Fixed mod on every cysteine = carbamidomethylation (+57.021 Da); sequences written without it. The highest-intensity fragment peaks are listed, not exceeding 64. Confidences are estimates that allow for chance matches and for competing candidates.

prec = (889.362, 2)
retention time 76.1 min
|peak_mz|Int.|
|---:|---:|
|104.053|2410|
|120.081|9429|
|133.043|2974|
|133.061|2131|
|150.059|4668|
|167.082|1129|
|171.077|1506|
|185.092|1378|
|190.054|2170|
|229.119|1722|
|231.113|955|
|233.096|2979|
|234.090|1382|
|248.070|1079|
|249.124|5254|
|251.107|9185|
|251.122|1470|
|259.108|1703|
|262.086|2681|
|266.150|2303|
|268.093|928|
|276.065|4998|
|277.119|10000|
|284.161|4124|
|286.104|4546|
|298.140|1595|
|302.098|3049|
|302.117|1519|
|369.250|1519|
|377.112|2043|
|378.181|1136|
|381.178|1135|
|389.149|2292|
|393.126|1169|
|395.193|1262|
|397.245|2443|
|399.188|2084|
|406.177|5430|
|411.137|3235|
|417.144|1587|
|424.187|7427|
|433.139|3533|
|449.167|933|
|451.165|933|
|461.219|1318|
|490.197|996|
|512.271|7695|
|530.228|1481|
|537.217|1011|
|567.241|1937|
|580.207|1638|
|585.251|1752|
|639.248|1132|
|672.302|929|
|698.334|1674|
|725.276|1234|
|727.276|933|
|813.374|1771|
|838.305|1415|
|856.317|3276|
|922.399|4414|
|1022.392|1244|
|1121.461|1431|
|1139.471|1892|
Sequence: EFFMDGEPSVIDCTM - secure, 99%
Molecular formula: C76H112N16O27S3
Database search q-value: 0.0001
Precursor neutral mass: 1776.709 Da
Peptide ends: one end was not made by the enzyme
Peak identities: 104.053 immonium M, 120.081 immonium F, 133.043 immonium C(cam), 150.059 y1, 167.082 PS-18 internal, 185.092 PS internal, 229.119 ID internal, 233.096 y2-18, 234.090 CT-28 internal, 248.070 DC-28 internal, 249.124 a2, 251.107 y2, 259.108 b2-18, 262.086 CT internal, 266.150 PSV-18 internal, 276.065 DC internal, 277.119 b2, 284.161 PSV internal, 302.098 DGE internal, 377.112 DCT internal, 389.149 IDC internal, 393.126 y3-18, 397.245 PSVI internal, 406.177 b3-18, 411.137 y3, 424.187 b3, 433.139 MDGE internal, 451.165 FMDG internal, 490.197 IDCT internal, 512.271 PSVID internal, 537.217 b4-18, 639.248 y5, 672.302 PSVIDC internal, 727.276 b6, 838.305 b7-18, 856.317 b7, 922.399 y8, 1022.392 b9-18, 1121.461 b10-18, 1139.471 b10

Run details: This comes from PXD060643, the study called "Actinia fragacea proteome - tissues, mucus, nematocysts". The sample analysed here came from Actinia fragacea. Recorded for this sample: extract: SDT buffer protein extract, trypsin digest. Digestion enzyme: trypsin. Spectra were acquired by HCD fragmentation; the instrument was Q Exactive HF.